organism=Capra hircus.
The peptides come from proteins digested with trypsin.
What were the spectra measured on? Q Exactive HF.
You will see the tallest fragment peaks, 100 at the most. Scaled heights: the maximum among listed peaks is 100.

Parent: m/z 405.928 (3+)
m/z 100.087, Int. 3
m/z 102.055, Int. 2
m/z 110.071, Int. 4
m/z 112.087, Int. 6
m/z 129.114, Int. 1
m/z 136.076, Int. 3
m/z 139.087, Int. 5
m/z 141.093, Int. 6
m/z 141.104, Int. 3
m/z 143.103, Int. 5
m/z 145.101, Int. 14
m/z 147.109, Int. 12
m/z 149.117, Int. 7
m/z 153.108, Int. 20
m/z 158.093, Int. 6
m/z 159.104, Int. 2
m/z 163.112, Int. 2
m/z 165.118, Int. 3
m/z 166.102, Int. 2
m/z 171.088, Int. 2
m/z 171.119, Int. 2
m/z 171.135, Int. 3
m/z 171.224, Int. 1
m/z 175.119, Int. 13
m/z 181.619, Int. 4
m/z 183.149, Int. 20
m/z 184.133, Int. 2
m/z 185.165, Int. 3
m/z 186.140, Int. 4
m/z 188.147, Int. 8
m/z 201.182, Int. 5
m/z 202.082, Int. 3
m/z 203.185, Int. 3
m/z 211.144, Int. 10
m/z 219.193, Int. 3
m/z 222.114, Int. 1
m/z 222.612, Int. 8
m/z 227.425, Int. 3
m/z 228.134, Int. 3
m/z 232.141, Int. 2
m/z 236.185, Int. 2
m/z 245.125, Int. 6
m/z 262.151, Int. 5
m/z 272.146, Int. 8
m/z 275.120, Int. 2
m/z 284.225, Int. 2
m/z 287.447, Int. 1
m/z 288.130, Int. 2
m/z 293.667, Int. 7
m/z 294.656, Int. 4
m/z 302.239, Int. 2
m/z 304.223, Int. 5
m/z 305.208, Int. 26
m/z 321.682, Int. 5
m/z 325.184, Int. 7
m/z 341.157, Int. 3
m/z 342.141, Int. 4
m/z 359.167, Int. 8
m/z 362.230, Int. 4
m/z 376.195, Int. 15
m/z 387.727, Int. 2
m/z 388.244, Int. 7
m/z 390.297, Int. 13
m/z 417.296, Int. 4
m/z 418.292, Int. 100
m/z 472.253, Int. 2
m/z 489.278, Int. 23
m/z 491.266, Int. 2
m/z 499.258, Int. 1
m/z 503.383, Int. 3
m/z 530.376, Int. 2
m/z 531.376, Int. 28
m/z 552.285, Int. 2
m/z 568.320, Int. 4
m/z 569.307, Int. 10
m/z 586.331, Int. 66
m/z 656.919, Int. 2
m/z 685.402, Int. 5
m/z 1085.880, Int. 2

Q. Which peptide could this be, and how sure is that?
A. (itraq8)-IIVPLNSR (99%)

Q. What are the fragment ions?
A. 112.087 is R-NH3 immonium, 129.114 is R immonium, 158.093 is y1-NH3, 175.119 is y1, 183.149 is int PL-CO, 202.082 is int NS, 211.144 is int PL, 228.134 is int LN, 245.125 is y2-NH3, 262.151 is y2, 293.667 is y5^2, 325.184 is int PLN, 359.167 is y3-NH3, 376.195 is y3, 390.297 is a1, 418.292 is b1, 472.253 is y4-NH3, 489.278 is y4, 503.383 is a2, 531.376 is b2, 568.320 is y5-H2O, 569.307 is y5-NH3, 586.331 is y5, 685.402 is y6

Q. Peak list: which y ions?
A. y1, y2, y3, y4, y5 and y6.

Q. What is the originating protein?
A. Joining chain of multimeric IgA and IgM (JCHAIN, A0A8C2RHJ8), residues 95 to 102.

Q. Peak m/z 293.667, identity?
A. The signal at m/z 293.667 corresponds to y5^2, namely the last 5 residues (PLNSR), charge 2+.